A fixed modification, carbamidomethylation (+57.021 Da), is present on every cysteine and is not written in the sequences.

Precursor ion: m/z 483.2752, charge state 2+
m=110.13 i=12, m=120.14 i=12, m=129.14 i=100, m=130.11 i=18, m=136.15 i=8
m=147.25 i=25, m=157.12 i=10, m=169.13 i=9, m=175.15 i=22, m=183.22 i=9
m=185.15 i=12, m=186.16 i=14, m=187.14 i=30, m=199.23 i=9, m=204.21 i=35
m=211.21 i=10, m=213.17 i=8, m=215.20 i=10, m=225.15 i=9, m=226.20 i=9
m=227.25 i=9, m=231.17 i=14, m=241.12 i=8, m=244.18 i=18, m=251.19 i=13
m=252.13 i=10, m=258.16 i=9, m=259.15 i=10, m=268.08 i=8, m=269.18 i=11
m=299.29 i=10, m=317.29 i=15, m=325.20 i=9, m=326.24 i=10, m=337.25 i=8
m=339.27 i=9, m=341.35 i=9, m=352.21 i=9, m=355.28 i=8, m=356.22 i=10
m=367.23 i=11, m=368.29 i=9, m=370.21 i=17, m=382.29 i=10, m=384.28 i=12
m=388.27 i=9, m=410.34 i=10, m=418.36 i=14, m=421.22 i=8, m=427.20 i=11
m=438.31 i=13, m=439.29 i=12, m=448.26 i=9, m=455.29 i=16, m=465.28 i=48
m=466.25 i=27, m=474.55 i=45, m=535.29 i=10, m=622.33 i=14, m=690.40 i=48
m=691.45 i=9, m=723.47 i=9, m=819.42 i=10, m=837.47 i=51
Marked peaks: y1 147.25; y2 204.21; y3 317.29; y4 418.36; y7 690.40; y8 837.47; b8 819.42; y1-H2O 129.14; y2-H2O 186.16; y2-NH3 187.14; y3-H2O 299.29; b2-H2O 258.16; b2-NH3 259.15; p-H2O++ 474.55; imm F 120.14; y7 13C 691.45
Best hit: KFSNATLGK [near certain]
Elemental formula: C43H72N12O13 | Share of listed intensity explained: 43% | Cleavages seen: 6 of 8 | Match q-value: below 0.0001

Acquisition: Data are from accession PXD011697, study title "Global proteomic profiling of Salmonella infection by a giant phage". The analysed material came from Salmonella phage SPN3US. Sample details: material: cells; medium: M9CA medium with glucose. The digest was prepared with trypsin. Note that the instrument was Orbitrap Fusion Lumos. Expect fragment mass errors of up to 0.5 m/z.